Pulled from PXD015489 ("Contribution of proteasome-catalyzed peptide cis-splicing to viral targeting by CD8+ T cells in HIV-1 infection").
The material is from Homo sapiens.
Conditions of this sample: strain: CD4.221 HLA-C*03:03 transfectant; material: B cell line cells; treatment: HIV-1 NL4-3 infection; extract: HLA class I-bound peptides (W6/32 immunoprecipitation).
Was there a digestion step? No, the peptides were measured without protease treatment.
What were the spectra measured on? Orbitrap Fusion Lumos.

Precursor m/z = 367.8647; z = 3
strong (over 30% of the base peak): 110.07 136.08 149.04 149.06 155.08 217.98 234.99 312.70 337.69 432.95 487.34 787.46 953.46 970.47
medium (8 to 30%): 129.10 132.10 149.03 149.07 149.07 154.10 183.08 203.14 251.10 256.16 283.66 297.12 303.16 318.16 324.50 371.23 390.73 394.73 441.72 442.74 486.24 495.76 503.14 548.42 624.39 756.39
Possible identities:
1. QADYHRKAL: 0.99
Molecular formula: C48H76N16O14 | Calculated monoisotopic mass: 1100.5727 Da | Bond coverage: 5 of 8 | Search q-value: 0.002 | Taxon: Homo sapiens | Order not fixed by the main ion series: Q1-D3, R6-K7
Fragment annotation: [(110.07, "imm(H)"), (132.10, "y1"), (136.08, "imm(Y)"), (183.08, "b2-NH3"), (203.14, "y2"), (297.12, "b3-H2O"), (312.70, "y5 2+"), (441.72, "b7-NH3 2+"), (442.74, "y7-H2O 2+"), (487.34, "y4"), (624.39, "y5"), (787.46, "y6"), (953.46, "b8-NH3")]